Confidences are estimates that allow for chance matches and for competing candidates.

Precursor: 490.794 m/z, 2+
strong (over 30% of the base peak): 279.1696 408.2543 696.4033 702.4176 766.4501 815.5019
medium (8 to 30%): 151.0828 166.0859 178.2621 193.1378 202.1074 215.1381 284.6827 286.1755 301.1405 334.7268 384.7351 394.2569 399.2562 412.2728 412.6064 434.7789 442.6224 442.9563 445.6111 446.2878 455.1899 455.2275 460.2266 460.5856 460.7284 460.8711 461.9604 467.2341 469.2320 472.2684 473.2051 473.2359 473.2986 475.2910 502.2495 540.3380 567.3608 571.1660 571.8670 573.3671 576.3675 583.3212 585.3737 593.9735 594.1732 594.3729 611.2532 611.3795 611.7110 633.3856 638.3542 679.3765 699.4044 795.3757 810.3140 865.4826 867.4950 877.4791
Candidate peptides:
- ITKYPVLF (prob. 0.99)
Modified residues: none | Formula: C50H77N9O11 | Share of listed intensity explained: 35% | Cleavages seen: 6 of 7 | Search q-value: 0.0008
Identified fragments: 166.0859 y1+ | 215.1381 b2+ | 279.1696 y2+ | 408.2543 b7++ | 475.2910 y4+ | 638.3542 y5+ | 702.4176 b6+ | 766.4501 y6+ | 815.5019 b7+ | 867.4950 y7+

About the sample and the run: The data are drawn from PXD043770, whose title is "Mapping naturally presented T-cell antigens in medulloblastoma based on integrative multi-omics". The origin of the sample is Homo sapiens. Experimental condition: material: brain tumor tissue; clinical group: medulloblastoma; extract: HLA class I immunoprecipitation (W6/32). No protease step here; the peptides were measured undigested. The instrument was Orbitrap Fusion Lumos, and the fragmentation method was CID.